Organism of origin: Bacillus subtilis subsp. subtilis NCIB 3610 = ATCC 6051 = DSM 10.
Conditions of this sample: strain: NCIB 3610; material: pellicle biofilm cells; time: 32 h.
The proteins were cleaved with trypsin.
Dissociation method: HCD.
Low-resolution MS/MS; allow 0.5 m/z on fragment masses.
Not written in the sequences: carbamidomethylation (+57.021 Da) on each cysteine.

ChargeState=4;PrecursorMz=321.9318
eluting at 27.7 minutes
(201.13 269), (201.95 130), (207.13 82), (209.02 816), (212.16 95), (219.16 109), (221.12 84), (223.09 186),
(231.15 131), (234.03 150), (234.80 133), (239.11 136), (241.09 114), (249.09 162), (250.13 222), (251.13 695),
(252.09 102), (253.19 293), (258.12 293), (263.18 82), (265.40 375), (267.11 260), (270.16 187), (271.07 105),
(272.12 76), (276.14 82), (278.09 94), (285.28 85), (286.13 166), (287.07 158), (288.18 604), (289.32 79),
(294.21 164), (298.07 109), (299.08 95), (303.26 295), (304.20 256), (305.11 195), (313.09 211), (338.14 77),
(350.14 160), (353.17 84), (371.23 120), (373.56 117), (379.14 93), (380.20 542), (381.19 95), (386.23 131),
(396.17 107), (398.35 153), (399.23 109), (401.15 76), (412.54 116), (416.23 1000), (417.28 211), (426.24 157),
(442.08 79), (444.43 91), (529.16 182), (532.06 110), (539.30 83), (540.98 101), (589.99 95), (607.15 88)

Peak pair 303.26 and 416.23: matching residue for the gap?
The observed gap, 112.97, agrees with the residue mass of leucine or isoleucine (L/I), 113.08.

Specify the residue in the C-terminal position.
The residue is lysine (K).

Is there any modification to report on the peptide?
No modification to report.

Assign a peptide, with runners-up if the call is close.
IHEFNDIIRK
Match probability: 0.95
Competing matches: -

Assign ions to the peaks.
223.09 a2, 251.13 b2, 265.40 y4++, 303.26 y2, 380.20 b3 or y6++, 416.23 y3, 417.28 y3 isotope

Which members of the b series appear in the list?
b2.

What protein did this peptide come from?
Uncharacterized protein YrhF (yrhF, O05398), residues 5 to 14.

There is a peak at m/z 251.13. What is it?
What appears at m/z 251.13 is b2, namely the first 2 residues (IH), charge 1+.

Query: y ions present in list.
y2, y3 and y4.